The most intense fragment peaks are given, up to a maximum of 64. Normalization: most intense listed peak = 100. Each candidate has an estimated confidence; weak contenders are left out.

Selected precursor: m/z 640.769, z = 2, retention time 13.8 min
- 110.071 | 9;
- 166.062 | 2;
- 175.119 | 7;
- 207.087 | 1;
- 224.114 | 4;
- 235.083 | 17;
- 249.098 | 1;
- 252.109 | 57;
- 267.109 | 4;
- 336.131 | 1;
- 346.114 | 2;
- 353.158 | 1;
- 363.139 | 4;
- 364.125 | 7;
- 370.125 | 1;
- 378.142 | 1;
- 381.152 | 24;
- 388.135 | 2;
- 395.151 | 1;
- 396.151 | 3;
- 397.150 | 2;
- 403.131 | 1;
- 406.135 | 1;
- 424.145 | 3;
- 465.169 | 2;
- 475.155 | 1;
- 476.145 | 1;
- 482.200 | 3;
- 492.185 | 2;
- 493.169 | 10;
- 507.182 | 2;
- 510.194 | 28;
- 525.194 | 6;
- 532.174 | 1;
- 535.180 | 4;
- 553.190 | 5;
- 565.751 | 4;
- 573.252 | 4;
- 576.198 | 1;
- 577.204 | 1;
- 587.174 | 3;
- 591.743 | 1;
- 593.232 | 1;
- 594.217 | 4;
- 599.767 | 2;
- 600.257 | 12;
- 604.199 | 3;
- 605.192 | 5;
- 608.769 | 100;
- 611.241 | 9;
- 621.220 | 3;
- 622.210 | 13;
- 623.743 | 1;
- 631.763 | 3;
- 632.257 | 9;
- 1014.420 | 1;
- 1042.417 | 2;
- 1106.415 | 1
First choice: NHEEEM[Oxidation]NALR, carrying a sodium ion in place of a proton (+21.982 Da) at an undetermined site
Probability correct: 40%
Measured neutral mass: 1279.523 Da
Peak assignments:
  175.119 y1
  252.109 b2
  381.152 b3
  510.194 b4
  1106.415 b9
  235.083 b2-NH3
  363.139 b3-H2O
  364.125 b3-NH3
  492.185 b4-H2O
  493.169 b4-NH3
  1042.417 b9-CH4SO
  224.114 a2
  353.158 a3
  482.200 a4
  608.769 parent-CH4SO²⁺
  631.763 parent-H2O²⁺
  632.257 parent-NH3²⁺
  249.098 int. HE-H2O
  267.109 int. HE
  378.142 int. HEE-H2O
  396.151 int. HEE
  110.071 Imm-H

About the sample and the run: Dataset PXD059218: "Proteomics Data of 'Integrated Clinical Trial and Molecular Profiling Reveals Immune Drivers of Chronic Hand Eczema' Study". Sample species: Homo sapiens. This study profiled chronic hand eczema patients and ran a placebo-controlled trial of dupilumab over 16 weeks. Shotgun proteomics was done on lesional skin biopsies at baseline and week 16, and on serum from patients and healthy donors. Recorded for this sample: material: skin. Cleavage enzyme: trypsin. Instrument used: Orbitrap Exploris 480. Fragmentation used: HCD.